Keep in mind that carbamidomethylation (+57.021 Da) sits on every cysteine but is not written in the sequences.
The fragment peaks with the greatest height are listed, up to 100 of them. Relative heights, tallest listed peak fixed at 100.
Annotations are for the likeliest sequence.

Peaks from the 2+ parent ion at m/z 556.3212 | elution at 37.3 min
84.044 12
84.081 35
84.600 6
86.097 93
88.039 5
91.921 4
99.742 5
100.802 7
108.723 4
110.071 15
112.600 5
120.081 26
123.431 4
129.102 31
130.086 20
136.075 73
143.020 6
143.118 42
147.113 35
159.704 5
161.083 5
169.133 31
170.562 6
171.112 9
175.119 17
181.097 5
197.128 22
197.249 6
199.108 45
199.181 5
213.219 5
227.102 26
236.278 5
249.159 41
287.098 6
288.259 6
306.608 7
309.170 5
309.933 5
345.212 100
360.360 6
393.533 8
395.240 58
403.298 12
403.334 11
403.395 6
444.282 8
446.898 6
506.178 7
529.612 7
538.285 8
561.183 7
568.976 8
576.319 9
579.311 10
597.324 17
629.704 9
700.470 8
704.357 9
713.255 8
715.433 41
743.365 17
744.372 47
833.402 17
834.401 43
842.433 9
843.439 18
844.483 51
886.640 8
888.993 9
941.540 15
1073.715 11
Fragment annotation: 147.113: y(1) +K | 345.212: y(3) +PT | 444.282: y(4) +V | 715.433: y(7) +GTL | 844.483: y(8) +E | 941.540: y(9) +P | 171.112: b(2) +AV | 129.102: y(1)-H2O | 130.086: y(1)-NH3 | 143.118: a(2) | 597.324: int(PEGTLV) | 84.044: Imm-E-H2O | 84.081: Imm-K-NH3 | 86.097: Imm-L/I
Best candidate: AVPEGTLVPTK
Confidence: high
Cleavages seen: 6 of 10 | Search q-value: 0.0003 | Protein: Nicotinamide phosphoribosyltransferase (G4VE80) | Observed mass: 1110.628 Da | Order taken from the database: A1-V2, G5-L7, P9-T10

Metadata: The origin of the sample is Schistosoma mansoni. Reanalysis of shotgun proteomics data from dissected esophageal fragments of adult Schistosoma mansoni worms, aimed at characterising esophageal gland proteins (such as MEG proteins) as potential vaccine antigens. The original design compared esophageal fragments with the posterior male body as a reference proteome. Sample conditions: material: esophageal fragment of adult worm; time: adult, 45 days after mouse infection. The enzyme used for digestion was trypsin. The measurements were made on Q Exactive HF.